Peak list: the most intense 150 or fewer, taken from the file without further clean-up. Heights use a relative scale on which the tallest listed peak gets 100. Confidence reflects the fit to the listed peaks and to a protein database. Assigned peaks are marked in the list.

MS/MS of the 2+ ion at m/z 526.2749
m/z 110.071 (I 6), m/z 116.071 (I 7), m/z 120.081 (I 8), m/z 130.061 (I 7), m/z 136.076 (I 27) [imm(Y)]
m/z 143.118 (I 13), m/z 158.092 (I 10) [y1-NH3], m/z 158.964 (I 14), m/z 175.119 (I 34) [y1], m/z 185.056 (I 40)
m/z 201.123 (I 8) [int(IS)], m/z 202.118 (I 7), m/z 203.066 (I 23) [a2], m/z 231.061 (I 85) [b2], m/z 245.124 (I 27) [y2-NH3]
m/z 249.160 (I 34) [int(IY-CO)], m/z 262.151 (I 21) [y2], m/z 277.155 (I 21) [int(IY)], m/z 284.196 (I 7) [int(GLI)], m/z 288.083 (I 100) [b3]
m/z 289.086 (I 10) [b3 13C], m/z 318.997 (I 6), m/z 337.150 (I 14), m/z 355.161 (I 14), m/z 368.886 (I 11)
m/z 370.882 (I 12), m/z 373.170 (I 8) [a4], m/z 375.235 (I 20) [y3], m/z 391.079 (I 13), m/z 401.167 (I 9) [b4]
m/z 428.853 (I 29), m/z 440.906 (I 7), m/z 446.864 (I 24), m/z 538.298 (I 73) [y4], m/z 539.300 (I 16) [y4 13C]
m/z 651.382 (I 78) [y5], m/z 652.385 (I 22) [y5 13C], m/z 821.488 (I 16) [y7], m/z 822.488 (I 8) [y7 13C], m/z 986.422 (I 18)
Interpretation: DDGLIYISR (firm)
PTMs: none
Formula: C46H74N12O16
Precursor mass error: +0.6 ppm
Cleavages seen: 7 of 8
Observed mass: 1050.535 Da
Order not fixed by the main ion series: none

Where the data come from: In terms of species, the sample is from Rattus norvegicus. Experimental condition: method: nanoLC-MS/MS, data-dependent acquisition, label-free. Peptides were produced with trypsin as the protease.